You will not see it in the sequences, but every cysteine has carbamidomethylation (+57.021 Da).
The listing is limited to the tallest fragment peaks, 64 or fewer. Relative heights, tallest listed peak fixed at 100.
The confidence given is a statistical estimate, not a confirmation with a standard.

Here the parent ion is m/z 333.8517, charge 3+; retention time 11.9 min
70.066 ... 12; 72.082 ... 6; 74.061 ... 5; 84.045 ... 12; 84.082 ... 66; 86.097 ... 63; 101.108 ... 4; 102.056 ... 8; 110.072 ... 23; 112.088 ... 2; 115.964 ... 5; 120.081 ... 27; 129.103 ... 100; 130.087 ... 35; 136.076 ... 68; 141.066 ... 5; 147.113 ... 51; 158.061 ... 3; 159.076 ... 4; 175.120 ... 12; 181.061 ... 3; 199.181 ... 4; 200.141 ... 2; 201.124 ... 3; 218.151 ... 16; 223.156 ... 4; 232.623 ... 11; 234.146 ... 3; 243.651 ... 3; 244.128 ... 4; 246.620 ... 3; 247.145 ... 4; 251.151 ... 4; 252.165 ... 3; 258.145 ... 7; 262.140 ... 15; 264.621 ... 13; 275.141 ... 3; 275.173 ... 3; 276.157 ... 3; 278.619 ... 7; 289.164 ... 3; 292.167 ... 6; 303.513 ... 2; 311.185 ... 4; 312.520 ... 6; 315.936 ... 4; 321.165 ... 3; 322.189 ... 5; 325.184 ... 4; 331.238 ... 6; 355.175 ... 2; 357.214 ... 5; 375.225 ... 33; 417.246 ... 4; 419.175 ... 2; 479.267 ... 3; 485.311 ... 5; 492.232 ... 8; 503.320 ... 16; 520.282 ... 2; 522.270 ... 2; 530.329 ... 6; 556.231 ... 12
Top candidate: M(ox)RDHLIAK, 0.99
Modifications: oxidation on M1
Chemical formula: C42H74N14O12S
Theoretical neutral mass: 998.5331 Da
Precursor error: +0.1 ppm
Explained intensity: 54%
Cleavages seen: 5 of 7
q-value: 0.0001
Source protein: Signal recognition particle receptor subunit alpha (SRPRA, P08240)
Residues: 345-352
Species: Homo sapiens
Neutral mass: 998.533 Da
Order not shown by the fragments: M1-D3
Peaks accounted for: 74.061 is y1++, 84.082 is immonium K-NH3, 86.097 is immonium L/I, 101.108 is immonium K, 110.072 is immonium H, 112.088 is immonium R-NH3, 129.103 is y1-H2O, 130.087 is y1-NH3, 147.113 is y1, 200.141 is y2-H2O, 201.124 is y2-NH3, 218.151 is y2, 278.619 is b4++, 312.520 is parent-CH4SO+++, 331.238 is y3, 355.175 is b3-CH4SO, 419.175 is b3, 492.232 is b4-CH4SO, 556.231 is b4

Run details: The sample is from Homo sapiens. The study maps proteins released by human myeloid cells undergoing TNF-induced apoptosis or necroptosis using label-free proteomics in time-course experiments. These runs are total proteomes of cells treated with vehicle, a caspase inhibitor, or TNF plus a SMAC mimetic for 1 to 7 hours. Conditions of this sample: treatment: vehicle (DMSO); time: 7 h; method: label-free. The protease used was trypsin. The experiment used HCD for fragmentation.